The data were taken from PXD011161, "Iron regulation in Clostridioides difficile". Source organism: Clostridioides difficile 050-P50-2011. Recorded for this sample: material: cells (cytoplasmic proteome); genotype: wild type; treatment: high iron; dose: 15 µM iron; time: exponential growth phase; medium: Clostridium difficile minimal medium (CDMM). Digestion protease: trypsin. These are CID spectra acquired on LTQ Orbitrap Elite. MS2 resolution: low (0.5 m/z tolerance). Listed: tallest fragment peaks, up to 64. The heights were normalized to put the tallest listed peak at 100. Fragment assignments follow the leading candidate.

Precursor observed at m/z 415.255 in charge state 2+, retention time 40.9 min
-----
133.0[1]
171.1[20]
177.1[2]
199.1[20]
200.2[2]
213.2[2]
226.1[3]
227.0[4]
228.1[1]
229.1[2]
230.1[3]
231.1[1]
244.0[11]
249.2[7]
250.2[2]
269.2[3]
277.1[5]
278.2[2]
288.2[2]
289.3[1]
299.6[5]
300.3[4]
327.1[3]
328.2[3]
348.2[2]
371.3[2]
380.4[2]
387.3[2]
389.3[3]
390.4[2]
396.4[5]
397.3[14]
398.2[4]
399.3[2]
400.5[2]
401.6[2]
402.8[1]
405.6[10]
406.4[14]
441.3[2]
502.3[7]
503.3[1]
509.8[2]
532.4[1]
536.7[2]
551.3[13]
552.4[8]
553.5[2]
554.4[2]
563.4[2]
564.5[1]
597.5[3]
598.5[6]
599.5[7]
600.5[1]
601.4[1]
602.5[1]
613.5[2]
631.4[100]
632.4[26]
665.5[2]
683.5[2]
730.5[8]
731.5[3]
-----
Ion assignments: 171.1 = a2, 199.1 = b2, 300.3 = a3, 328.2 = b3, 371.3 = y3-H2O, 389.3 = y3, 406.4 = precursor-H2O^2, 502.3 = y4, 503.3 = y4+i, 631.4 = y5, 632.4 = y5+i, 683.5 = b6, 730.5 = y6, 731.5 = y6+i
Peptide: VVELLEK
Confidence: fairly high
Molecular formula: C38H68N8O12
Monoisotopic mass: 828.4957 Da
Matched intensity: 56%
Backbone bonds with an ion: 5 of 6